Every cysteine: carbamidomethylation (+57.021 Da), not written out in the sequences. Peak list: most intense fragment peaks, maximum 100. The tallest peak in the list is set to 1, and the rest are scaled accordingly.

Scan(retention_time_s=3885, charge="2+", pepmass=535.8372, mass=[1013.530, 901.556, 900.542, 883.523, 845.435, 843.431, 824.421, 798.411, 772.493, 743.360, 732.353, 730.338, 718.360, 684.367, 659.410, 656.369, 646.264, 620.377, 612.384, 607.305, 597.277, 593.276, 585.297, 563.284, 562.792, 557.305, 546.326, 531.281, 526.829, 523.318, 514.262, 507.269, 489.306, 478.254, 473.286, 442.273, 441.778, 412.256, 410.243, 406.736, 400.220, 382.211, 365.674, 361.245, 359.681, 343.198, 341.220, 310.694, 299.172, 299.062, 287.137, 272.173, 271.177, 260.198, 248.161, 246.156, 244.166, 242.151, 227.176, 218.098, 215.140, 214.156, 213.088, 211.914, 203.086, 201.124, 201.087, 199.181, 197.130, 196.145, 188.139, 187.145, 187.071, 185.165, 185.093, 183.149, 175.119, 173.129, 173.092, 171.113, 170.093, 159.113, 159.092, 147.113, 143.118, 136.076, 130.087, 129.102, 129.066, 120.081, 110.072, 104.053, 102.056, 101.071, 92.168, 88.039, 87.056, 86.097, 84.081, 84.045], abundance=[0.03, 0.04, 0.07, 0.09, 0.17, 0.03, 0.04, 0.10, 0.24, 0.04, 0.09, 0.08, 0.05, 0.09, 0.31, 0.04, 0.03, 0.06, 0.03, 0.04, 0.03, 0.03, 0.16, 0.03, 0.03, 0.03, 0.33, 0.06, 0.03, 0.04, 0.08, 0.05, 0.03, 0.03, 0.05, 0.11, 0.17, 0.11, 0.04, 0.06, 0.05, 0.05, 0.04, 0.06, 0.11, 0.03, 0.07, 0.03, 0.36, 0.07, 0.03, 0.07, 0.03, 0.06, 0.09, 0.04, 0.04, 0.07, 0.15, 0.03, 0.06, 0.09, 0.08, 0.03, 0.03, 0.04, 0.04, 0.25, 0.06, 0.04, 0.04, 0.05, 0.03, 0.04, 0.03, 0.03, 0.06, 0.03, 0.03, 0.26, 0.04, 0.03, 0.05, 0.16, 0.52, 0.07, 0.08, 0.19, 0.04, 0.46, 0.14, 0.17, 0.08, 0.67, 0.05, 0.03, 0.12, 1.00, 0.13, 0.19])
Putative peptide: GLQILGQTLK
Probability correct: 99%
Chemical formula: C48H87N13O14
Theoretical neutral mass: 1069.6495 Da
Intensity explained: 50%
Bonds covered: 8 of 9
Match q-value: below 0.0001
Neutral mass: 1069.660 Da
Order not shown by the fragments: G1-L2
Peak identities: 86.097 L/I immonium; 101.071 Q immonium; 143.118 a2; 299.172 b3; 546.326 y5; 659.410 y6; 171.113 b2; 772.493 y7; 129.102 y1-H2O; 84.045 Q-NH3 immonium; 441.778 y8-H2O(2+); 147.113 y1; 84.081 K-NH3 immonium; 412.256 b4; 883.523 y8-NH3; 130.087 y1-NH3; 260.198 y2; 361.245 y3; 400.220 internal-LGQT; 489.306 y4; 271.177 a3; 287.137 internal-GQT; 526.829 p-H2O(2+); 343.198 internal-QTL
Probably mixed in: ERVEAVNMAEGIIHDTETK (4+, m/z 536.27): 248.161 y2; 478.254 y4; 514.262 b4; 585.297 b5; 593.276 y5; 684.367 b6; 730.338 y6; 798.411 b7; 1013.530 y9

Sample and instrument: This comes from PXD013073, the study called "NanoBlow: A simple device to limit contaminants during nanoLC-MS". The sample was taken from Mus musculus. The sample: material: brain tryptic digest; dose: 100 ng peptide injected. Digested with trypsin. MS/MS on Q Exactive, fragmentation by HCD.